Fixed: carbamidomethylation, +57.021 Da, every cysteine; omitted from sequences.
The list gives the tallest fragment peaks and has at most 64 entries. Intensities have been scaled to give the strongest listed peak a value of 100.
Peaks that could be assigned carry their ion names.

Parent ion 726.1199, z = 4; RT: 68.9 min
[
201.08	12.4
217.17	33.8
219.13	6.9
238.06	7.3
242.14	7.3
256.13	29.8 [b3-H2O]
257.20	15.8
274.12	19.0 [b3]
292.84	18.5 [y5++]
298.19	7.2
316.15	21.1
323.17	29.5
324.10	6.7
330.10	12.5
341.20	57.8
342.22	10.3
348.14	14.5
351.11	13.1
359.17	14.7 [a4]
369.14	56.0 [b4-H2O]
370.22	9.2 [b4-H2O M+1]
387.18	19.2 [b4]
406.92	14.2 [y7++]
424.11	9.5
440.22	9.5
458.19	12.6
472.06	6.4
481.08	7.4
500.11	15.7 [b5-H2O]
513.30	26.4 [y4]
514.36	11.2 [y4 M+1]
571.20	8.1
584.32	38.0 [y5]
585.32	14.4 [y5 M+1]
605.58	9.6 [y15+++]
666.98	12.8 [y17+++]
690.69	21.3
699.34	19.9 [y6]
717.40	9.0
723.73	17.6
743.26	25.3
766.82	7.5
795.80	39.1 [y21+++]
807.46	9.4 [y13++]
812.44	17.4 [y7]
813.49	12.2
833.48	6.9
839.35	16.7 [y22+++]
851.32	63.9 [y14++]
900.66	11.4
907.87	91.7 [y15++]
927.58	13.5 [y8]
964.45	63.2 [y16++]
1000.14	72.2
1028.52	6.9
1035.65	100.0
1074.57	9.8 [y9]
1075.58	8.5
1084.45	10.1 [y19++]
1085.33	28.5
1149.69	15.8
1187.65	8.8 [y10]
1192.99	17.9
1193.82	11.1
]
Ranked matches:
1) EGSIMSEVAAIISEHCLFDLDAPIKR (confidence 0.99)
Calculated mass: 2900.4412 Da; Bond coverage: 16 of 25; Taxon: Bacillus subtilis; Neutral mass: 2900.450 Da

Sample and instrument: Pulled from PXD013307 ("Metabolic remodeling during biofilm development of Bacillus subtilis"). The sample was prepared from Bacillus subtilis subsp. subtilis NCIB 3610 = ATCC 6051 = DSM 10. Experimental condition: strain: NCIB 3610; material: pellicle biofilm cells; time: 32 h. Digestion was done with trypsin. Acquired with HCD fragmentation. Fragments were measured at unit resolution, so match them within 0.5 m/z.